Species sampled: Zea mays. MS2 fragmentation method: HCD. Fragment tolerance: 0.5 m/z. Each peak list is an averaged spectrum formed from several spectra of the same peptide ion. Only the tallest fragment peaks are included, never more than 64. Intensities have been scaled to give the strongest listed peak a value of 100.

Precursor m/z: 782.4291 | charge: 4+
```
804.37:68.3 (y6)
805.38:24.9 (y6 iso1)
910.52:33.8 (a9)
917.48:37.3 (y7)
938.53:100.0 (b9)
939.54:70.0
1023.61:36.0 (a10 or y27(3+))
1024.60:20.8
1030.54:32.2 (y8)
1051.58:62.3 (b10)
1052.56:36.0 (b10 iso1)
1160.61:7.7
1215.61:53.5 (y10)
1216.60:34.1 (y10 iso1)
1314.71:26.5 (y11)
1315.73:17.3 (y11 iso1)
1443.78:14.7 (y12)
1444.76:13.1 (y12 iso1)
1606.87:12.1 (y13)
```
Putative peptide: GNRPSLSLLLPTLSAYEVGQLLSIYEHR
Certainty: 90%
Modifications: none; Molecular formula: C141H228N38O42; Calculated mass: 3125.6873 Da; Species: Zea mays